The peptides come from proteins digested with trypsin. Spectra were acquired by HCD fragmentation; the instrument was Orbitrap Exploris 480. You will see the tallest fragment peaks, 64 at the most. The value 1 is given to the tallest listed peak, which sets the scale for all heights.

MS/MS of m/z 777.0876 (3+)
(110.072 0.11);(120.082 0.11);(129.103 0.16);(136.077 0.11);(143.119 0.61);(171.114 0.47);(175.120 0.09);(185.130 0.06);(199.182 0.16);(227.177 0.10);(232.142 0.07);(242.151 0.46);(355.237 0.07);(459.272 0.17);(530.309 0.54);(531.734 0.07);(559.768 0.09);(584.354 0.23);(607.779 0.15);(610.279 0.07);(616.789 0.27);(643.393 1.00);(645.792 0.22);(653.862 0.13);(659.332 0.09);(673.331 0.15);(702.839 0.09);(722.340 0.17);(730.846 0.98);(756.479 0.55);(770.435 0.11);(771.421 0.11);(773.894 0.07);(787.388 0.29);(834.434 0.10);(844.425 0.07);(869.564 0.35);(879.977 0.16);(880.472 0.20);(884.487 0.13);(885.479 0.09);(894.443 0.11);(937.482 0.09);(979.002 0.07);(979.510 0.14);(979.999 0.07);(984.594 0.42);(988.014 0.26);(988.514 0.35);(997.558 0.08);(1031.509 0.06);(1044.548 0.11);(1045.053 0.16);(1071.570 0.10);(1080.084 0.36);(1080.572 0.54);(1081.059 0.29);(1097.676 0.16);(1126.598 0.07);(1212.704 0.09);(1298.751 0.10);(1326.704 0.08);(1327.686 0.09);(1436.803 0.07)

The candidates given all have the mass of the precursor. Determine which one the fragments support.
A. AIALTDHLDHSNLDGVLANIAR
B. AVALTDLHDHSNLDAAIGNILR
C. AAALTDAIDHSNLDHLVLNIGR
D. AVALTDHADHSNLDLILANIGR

D, i.e. AVALTDHADHSNLDLILANIGR. Looking at matched b and y ions, we get 4 for A, 11 for B, 3 for C and 25 for D.

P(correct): 99%
Explained peaks:
- imm. H, 110.072
- a2, 143.119
- b2, 171.114
- y1, 175.120
- int(AL), 185.130
- int(LI-CO), 199.182
- int(LI), 227.177
- y2, 232.142
- b3, 242.151
- b4, 355.237
- y4, 459.272
- y5, 530.309
- b11++, 559.768
- b12-H2O++, 607.779
- b12++, 616.789
- y6, 643.393
- b13++, 673.331
- b14-NH3++, 722.340
- b14++, 730.846
- y7, 756.479
- prec-NH3+++, 771.421
- b15++, 787.388
- y8, 869.564
- y16++, 879.977
- y16++ iso1, 880.472
- b9, 894.443
- y17++, 937.482
- y18-H2O++, 979.002
- y18-NH3++, 979.510
- y9, 984.594
- y18++, 988.014
- y18++ iso1, 988.514
- b10, 1031.509
- y19++, 1044.548
- y19++ iso1, 1045.053
- y20-NH3++, 1071.570
- y20++, 1080.084
- y10, 1097.676
- y12, 1298.751